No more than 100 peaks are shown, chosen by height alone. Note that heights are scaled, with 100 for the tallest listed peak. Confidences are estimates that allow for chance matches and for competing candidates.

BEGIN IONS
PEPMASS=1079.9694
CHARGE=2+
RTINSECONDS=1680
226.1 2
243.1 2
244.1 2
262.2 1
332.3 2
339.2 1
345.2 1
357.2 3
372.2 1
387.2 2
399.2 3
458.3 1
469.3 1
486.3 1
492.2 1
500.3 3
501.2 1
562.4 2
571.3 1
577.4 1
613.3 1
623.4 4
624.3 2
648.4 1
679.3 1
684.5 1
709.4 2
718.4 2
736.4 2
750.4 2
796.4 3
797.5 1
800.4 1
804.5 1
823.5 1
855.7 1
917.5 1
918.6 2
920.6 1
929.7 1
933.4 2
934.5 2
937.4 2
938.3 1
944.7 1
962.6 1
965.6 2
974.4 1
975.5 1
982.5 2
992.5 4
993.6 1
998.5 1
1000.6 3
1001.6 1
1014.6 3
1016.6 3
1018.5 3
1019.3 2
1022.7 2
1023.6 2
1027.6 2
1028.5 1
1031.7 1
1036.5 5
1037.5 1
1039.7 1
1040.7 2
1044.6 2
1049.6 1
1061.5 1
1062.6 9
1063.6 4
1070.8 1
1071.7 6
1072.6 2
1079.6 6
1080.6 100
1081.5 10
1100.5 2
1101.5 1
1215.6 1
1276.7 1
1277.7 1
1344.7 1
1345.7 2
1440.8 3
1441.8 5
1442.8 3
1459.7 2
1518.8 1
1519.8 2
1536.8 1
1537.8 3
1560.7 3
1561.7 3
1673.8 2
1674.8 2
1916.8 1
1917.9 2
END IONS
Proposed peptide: NKNELTDEDYNNFYHDK, 99%
Chemical formula: C93H131N25O35 | Monoisotopic mass: 2157.9239 Da | Bond coverage: 14 of 16 | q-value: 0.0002 | Measured neutral mass: 2157.924 Da | Residues whose order the peaks leave open: N1-K2, D16-K17
Annotated peaks: y2 262.2, y3 399.2, y4 562.4, y5 709.4, y6 823.5, y7 937.4, y8 1100.5, y9 1215.6, y10 1344.7, y11 1459.7, y12 1560.7, y13 1673.8, y15 1916.8, b2 243.1, b3 357.2, b4 486.3, b2-NH3 226.1, b3-H2O 339.2, b4-NH3 469.3, a4 458.3, a5 571.3, y7 M+1 938.3, y8 M+1 1101.5, y12 M+1 1561.7, y13 M+1 1674.8, y15 M+1 1917.9

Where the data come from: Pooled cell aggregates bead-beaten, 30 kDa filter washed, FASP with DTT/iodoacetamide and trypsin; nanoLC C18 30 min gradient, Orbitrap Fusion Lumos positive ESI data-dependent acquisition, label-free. Sample details: organism: enrichment culture (Acetobacterium wieringae and Comamonas sp.); material: cells; medium: H2/bicarbonate minimal medium; treatment: no isoprene; time: 10 days. The protease here was trypsin. MS2 spectra: HCD, acquired on Orbitrap Fusion Lumos. Fragment masses are of low resolution, good to about 0.5 m/z.